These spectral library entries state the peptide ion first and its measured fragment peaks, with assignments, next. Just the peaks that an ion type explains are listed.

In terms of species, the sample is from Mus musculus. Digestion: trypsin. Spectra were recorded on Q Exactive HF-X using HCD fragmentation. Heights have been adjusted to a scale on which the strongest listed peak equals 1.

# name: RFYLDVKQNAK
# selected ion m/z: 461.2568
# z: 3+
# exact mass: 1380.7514
mz  norm. int.  ion
129.102  1.00  y1-18
130.086  0.15  y1-17
136.076  0.09  imm. Y
147.112  0.25  y1
286.163  0.07  b2-18
304.177  0.07  b2
344.210  0.38  y6^2
356.229  0.27  internal VKQ
439.244  0.07  a3
442.241  0.11  y4-18
443.220  0.14  y4-17
467.238  0.22  b3
580.323  0.09  b4
695.350  0.80  b5
794.421  0.11  b6
$$$$
Probability: 0.99

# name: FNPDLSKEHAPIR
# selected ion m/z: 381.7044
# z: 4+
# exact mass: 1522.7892
mz  norm. int.  ion
110.071  0.09  imm. H
120.081  1.00  imm. F
175.119  0.12  y1
185.091  0.08  internal PD-28
193.131  0.05  y3^2
201.123  0.09  internal LS
213.087  0.14  internal PD
216.133  0.05  internal SK
234.121  0.05  a2
245.092  0.10  b2-17
262.118  0.10  b2
288.203  0.06  y2
297.179  0.05  y5^2
368.228  0.04  y3-17
385.255  0.43  y3
421.568  0.16  y11^3
425.745  0.04  y7^2
456.293  0.20  y4
469.263  0.17  y8^2
525.805  0.12  y9^2
583.320  0.25  y10^2
593.351  0.14  y5
722.389  0.13  y6
$$$$
Probability: 0.99